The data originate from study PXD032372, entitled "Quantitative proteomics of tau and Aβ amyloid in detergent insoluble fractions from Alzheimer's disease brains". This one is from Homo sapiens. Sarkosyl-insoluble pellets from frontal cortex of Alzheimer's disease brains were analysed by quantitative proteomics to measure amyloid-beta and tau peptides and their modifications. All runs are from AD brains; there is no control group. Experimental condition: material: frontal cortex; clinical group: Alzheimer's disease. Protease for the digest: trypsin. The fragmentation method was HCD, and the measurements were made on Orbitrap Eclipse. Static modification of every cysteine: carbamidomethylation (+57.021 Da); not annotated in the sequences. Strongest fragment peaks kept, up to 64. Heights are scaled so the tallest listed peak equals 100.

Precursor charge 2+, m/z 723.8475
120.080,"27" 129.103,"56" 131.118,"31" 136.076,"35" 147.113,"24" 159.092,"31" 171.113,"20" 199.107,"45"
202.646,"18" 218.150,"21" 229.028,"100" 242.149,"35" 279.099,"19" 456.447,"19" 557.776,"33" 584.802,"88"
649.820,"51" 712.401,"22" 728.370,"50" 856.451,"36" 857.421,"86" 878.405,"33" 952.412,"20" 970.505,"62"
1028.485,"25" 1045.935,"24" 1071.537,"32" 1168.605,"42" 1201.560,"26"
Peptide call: YDPTIEDFYRK
Probability: 99%
Modifications: none; Chemical formula: C67H95N15O21; Monoisotopic mass: 1445.6827 Da; Precursor mass error: -1.6 ppm; Share of listed intensity explained: 53%; Bonds covered: 6 of 10; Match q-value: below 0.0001; Order not fixed by the main ion series: Y1-D2, D7-R10
Peak assignments: y1 +K (147.113), y5 (728.370), y6 +E (857.421), y7 +I (970.505), y8 +T (1071.537), y9 +P (1168.605), y9^2 (584.802), b2 +YD (279.099), y1-18 (129.103), internal-PT-28 (171.113), internal-PT (199.107), Imm-F (120.080), Imm-Y (136.076)